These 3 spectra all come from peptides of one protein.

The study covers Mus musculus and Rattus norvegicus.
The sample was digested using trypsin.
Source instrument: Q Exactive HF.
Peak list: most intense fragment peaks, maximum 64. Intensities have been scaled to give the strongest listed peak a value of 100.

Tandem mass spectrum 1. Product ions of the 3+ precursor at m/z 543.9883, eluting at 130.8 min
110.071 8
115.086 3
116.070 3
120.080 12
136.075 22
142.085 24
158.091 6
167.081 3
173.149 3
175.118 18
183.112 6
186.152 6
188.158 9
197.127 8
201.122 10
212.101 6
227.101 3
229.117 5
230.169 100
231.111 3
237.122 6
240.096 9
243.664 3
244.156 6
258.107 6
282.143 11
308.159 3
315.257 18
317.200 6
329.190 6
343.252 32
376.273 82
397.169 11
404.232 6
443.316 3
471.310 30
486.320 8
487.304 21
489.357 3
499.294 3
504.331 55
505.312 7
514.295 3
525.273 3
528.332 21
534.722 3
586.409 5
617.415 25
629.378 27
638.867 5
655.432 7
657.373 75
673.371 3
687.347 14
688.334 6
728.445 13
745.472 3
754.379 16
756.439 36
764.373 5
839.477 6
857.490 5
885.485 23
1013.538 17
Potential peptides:
#1 (+229.16)-LQGEVEQLQK(+229.16) - 99%
Ions assigned: 201.122 -> internal EV-CO; 229.117 -> internal EV; 230.169 -> tag ion; 240.096 -> internal EQ-H2O; 244.156 -> y2-NH3++; 258.107 -> internal EQ; 315.257 -> a1+; 343.252 -> b1+; 376.273 -> y1+; 443.316 -> a2+; 471.310 -> b2+; 486.320 -> y2-H2O+; 504.331 -> y2+; 528.332 -> b3+; 617.415 -> y3+; 629.378 -> a4+; 657.373 -> b4+; 728.445 -> y4-NH3+; 745.472 -> y4+; 756.439 -> b5+; 857.490 -> y5-NH3+; 885.485 -> b6+; 1013.538 -> b7+

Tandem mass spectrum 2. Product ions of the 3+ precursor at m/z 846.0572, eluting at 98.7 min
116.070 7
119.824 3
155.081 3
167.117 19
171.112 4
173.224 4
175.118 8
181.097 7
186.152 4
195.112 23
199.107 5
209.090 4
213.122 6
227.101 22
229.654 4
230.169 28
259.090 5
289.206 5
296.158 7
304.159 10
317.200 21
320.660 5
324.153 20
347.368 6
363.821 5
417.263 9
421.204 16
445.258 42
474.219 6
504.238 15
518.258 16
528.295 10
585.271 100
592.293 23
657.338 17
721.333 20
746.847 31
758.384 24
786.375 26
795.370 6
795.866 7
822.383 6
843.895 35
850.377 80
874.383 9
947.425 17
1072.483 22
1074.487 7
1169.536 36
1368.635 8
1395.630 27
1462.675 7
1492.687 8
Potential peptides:
#1 (+229.16)-SQM(+15.99)EEPPPPEPPTGPSEAEER - 99%
Ions assigned: 155.081 -> internal GP; 167.117 -> internal PP-CO; 171.112 -> internal PT-CO; 175.118 -> y1+; 181.097 -> internal PT-H2O; 195.112 -> internal PP; 199.107 -> internal PT; 209.090 -> internal EP-H2O; 227.101 -> internal EP; 230.169 -> tag ion; 259.090 -> internal EE; 289.206 -> a1+; 296.158 -> internal PPT; 304.159 -> y2+; 317.200 -> b1+; 324.153 -> internal EPP; 417.263 -> a2+; 421.204 -> internal EPPP; 445.258 -> b2+; 504.238 -> y4+; 518.258 -> internal PPPPE; 528.295 -> b3-CH4SO+; 585.271 -> y11++; 592.293 -> b3+; 657.338 -> b4-CH4SO+; 721.333 -> b4+; 746.847 -> y14++; 786.375 -> b5-CH4SO+; 795.370 -> y15++; 795.866 -> y15++ isotope; 822.383 -> a5+; 843.895 -> y16++; 850.377 -> b5+; 874.383 -> y8+; 947.425 -> b6+; 1072.483 -> y10+; 1169.536 -> y11+; 1395.630 -> y13+; 1492.687 -> y14+

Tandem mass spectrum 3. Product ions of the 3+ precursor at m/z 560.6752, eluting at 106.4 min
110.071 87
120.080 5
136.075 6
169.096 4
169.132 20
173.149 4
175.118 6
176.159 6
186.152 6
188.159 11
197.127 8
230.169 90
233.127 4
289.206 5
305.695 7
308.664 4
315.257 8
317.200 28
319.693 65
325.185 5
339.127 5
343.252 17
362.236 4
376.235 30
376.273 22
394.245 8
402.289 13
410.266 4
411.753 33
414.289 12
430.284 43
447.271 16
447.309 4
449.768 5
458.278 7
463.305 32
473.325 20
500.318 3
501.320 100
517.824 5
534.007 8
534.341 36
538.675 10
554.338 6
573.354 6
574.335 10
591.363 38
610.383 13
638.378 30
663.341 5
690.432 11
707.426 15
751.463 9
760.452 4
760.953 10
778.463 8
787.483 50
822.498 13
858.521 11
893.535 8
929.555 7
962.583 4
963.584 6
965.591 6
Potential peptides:
#1 (+229.16)-SLAHLAAPVQSK(+229.16) - 99%
Ions assigned: 110.071 -> immonium H; 169.096 -> internal AP; 169.132 -> internal PV-CO; 197.127 -> internal PV; 230.169 -> tag ion; 289.206 -> a1+; 317.200 -> b1+; 319.693 -> b4++; 325.185 -> internal PVQ; 376.235 -> b5++; 376.273 -> y1+; 394.245 -> y5++; 402.289 -> a2+; 411.753 -> b6++; 430.284 -> b2+; 447.271 -> b7++; 463.305 -> y2+; 473.325 -> a3+; 501.320 -> b3+; 573.354 -> y3-H2O+; 574.335 -> y3-NH3+; 591.363 -> y3+; 610.383 -> a4+; 638.378 -> b4+; 690.432 -> y4+; 751.463 -> b5+; 787.483 -> y5+; 822.498 -> b6+; 858.521 -> y6+; 893.535 -> b7+; 929.555 -> y7+

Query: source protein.
Golgin subfamily A member 2 (Golga2, Q62839, Rattus norvegicus).

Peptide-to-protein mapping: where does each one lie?
SQMEEPPPPEPPTGPSEAEER (444-464), LQGEVEQLQK (465-474), SLAHLAAPVQSK (763-774).

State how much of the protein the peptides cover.
Coverage by residue: 43 of 998 (4%).